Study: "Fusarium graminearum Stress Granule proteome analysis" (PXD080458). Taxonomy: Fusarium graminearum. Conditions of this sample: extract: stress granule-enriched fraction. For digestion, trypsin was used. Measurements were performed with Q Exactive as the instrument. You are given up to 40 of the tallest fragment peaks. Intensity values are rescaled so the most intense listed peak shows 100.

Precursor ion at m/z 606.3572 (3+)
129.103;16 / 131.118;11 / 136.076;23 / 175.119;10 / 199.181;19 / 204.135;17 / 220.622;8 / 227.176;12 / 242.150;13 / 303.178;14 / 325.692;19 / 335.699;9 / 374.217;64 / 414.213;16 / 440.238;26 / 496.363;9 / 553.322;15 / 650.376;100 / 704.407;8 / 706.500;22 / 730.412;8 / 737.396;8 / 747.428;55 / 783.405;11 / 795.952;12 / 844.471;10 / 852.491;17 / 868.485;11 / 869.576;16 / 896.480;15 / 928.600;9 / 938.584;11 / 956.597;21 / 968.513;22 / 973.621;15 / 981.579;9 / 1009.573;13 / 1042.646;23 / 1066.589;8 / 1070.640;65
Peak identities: 175.119 y1 +R | 303.178 y3 +GA | 440.238 y4 +H | 220.622 y4²⁺ | 553.322 y5 +I | 650.376 y6 +P | 325.692 y6²⁺ | 747.428 y7 +P | 374.217 y7²⁺ | 795.952 y14²⁺ | 852.491 y15²⁺ +L | 227.176 b2 +IL | 496.363 b4 +IR | 706.500 b6 +PL | 956.597 b8 +YS | 1070.640 b9 +N | 938.584 b8-H2O | 199.181 a2 | 928.600 a8 | 1042.646 a9 | 136.076 imm(Y)
Peptide call: ILIRPLYSNPPIHGAR
Match confidence: firm
Mods: none | Monoisotopic mass: 1816.0472 Da | Backbone bonds with an ion: 11 of 15 | Protein's organism: Gibberella zeae | Measured neutral mass: 1816.050 Da